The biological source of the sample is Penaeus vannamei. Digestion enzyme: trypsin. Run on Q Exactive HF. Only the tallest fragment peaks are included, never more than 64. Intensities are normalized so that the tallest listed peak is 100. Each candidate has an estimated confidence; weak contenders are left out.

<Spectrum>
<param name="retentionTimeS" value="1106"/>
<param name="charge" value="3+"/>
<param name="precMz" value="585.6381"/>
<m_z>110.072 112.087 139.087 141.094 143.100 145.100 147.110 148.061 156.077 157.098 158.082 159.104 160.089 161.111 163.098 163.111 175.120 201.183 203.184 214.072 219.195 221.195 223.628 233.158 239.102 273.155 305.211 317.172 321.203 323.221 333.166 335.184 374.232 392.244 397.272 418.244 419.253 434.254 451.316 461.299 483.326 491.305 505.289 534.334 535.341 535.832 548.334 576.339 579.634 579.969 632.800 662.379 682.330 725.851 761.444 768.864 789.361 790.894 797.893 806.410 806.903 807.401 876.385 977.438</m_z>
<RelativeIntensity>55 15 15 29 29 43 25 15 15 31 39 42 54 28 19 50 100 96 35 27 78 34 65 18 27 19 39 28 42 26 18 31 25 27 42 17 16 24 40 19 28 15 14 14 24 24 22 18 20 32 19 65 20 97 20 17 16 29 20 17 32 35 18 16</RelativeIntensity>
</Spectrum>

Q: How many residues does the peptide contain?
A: Residues: 14.

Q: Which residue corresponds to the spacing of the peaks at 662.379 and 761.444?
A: The step is 99.065; valine (V) has residue mass 99.068 and matches it.

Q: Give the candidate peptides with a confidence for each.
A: [+304.2054]-SVGNVTSSSADRDR (99%)

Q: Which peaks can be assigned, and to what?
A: immonium R-NH3 at 112.087, y1 at 175.120, y3(2+) at 223.628, intact tag at 305.211, b1 at 392.244, b2 at 491.305, b3 at 548.334, p-H2O(3+) at 579.634, p-NH3(3+) at 579.969, y12(2+) at 632.800, b4 at 662.379, y13(2+) at 682.330, b5 at 761.444, y7-NH3 at 789.361, b13(2+) at 790.894, y8-NH3 at 876.385, y9-NH3 at 977.438

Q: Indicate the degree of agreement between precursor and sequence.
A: We calculate m/z 585.6360, so the error is +3.6 ppm.

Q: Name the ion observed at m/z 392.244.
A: The annotation at m/z 392.244 is b1, which stands for the first residue (S), charge 1+.

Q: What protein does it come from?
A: Troponin H (C7M84_017087, A0A3R7PA33), residues 66 to 79.

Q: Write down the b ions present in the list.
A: b1, b2, b3, b4, b5 and b13.